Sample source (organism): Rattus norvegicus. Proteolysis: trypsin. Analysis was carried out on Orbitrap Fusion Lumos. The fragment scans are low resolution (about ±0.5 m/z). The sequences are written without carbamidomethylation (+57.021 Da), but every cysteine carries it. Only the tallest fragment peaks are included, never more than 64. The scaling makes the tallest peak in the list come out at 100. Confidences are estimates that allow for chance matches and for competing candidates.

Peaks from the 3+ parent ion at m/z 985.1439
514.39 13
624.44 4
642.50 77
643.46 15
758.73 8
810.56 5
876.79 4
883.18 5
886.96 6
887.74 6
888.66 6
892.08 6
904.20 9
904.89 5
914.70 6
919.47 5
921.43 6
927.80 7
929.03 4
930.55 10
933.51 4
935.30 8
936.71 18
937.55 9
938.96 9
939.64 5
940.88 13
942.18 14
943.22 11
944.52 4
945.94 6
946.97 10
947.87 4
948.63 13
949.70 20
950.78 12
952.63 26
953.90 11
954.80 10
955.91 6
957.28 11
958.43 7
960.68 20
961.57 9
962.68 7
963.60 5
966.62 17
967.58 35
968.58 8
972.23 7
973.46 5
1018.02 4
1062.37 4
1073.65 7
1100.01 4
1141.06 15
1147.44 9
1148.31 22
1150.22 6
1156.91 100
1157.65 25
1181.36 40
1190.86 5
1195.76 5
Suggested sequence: KDTQTVHSNALNEDTQDELGDPRLEK - probable
Modifications: none | Formula: C121H197N37O49 | Mass error: +1.3 ppm | Intensity explained: 33% | Bonds covered: 6 of 25 | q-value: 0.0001 | Protein match: Alpha-2-macroglobulin receptor-associated protein (Lrpap1, Q99068) | Species: Rattus norvegicus | Measured neutral mass: 2952.410 Da
Assigned peaks: 642.50 (y5), 1141.06 (y20^2+), 904.20 (y24^3+), 810.56 (b7), 892.08 (b16^2+), 949.70 (b17^2+), 1156.91 (b21^2+), 936.71 (y16^2+ or b25^3+), 643.46 (y5 13C)